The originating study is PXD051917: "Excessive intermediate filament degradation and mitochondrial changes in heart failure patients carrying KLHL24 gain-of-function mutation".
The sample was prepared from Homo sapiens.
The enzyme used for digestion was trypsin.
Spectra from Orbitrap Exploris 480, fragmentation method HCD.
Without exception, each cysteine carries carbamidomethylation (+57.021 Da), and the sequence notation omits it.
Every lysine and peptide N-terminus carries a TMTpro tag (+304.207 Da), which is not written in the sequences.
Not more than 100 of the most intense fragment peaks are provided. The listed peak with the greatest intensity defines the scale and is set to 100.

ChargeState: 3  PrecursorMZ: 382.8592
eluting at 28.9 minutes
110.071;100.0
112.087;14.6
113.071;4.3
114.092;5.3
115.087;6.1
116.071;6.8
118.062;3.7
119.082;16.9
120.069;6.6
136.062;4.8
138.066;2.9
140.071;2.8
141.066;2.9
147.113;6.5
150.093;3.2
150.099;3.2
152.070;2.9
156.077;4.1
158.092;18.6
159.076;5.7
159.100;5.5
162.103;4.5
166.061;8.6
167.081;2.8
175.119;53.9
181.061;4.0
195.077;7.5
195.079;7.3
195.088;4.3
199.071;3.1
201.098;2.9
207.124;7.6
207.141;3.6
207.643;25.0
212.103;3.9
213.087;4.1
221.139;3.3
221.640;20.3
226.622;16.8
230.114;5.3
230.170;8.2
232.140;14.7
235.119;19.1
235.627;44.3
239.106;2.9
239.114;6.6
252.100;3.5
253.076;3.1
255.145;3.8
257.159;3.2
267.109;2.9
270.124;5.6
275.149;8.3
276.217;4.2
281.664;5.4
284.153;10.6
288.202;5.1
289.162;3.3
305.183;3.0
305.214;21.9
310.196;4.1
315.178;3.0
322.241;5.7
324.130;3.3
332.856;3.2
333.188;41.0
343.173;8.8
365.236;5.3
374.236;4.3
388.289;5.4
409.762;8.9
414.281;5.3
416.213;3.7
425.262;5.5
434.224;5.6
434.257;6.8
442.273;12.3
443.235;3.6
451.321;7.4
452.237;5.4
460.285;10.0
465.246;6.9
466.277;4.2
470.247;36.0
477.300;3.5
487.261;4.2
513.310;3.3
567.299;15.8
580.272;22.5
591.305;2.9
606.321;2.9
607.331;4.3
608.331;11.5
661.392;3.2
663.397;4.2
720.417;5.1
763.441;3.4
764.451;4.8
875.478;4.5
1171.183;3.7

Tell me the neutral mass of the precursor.
The value is 1145.556 Da, the product of (m/z − 1.00728) and 3.

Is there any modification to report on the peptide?
No reportable modification.

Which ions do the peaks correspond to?
Imm-H: 110.071
Imm-R-NH3: 112.087
internal TG-H2O: 141.066
y1-NH3: 158.092
internal TG: 159.076
y1: 175.119
internal PH-CO: 207.124
internal DP: 213.087
y4-H2O^2+: 226.622
y2: 232.140
internal PH: 235.119
y4^2+: 235.627
internal HT: 239.114
y5-H2O^2+: 275.149
y5^2+: 284.153
cleaved tag: 305.214
y3-H2O: 315.178
y3: 333.188
y4-H2O: 452.237
b1: 465.246
y4: 470.247
y5: 567.299
b2: 580.272

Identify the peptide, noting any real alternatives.
CDPHTGR, 99%

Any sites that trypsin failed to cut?
None present.